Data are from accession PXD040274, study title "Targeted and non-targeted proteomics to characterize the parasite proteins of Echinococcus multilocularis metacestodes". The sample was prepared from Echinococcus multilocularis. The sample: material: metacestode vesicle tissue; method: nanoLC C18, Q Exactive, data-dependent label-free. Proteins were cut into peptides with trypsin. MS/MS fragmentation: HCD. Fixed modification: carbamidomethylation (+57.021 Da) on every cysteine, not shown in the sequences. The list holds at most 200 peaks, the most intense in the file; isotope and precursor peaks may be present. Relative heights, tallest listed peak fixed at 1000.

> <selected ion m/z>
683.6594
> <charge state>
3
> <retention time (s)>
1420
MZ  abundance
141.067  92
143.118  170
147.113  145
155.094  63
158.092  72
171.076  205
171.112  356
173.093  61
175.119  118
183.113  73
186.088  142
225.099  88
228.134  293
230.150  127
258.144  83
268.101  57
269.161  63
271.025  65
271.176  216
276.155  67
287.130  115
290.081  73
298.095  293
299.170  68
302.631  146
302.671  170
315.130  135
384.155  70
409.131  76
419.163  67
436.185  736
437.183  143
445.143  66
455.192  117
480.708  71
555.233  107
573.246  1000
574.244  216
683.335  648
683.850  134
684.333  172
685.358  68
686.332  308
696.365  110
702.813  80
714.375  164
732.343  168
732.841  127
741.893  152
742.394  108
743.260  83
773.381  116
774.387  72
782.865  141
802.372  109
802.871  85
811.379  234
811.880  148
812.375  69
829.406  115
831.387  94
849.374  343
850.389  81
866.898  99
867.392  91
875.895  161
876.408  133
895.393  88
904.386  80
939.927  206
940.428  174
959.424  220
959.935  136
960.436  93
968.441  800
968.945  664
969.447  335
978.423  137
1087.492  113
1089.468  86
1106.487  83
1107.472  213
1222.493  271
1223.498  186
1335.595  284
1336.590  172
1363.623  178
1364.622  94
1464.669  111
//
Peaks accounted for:
147.11	y1 +K
276.16	y2 +E
436.19	y3 +C
573.25	y4 +H
287.13	y4^2
686.33	y5 +I
978.42	y7 +EY
1107.47	y8 +E
1222.49	y9 +D
1335.60	y10 +L
732.34	y11^2 +K
782.87	y12^2 +T
811.38	y13^2 +G
875.90	y14^2 +E
939.93	y16^2 +GA
968.44	y17^2 +G
171.11	b2 +IG
228.13	b3 +G
299.17	b4 +A
714.38	b8
1363.62	b13
258.14	y2-H2O
419.16	y3-NH3
555.23	y4-H2O
831.39	y6-H2O
480.71	y7-H2O^2
1089.47	y8-H2O
802.37	y13-H2O^2
866.90	y14-H2O^2
959.42	y17-H2O^2
696.37	b8-H2O
143.12	a2
271.18	a4
186.09	internal GGA
230.15	internal TK
290.08	internal CE
298.10	internal HC
315.13	internal GGAE
574.24	internal YIHC
732.84	y11^2+i
802.87	y13-H2O^2+i
811.88	y13^2+i
812.38	y13^2+2i
940.43	y16^2+i
968.95	y17^2+i
969.45	y17^2+2i
1223.50	y9+i
1336.59	y10+i
1364.62	b13+i
Top candidate: IGGAEGTKLDEEYIHCEK
Reliability: 99%
Chemical formula: C87H137N23O32S
Source protein: Sh3 containing grb2 protein 3 (EmuJ_000903800, A0A068YDL5)
Residues: 21-38
Taxon: Echinococcus multilocularis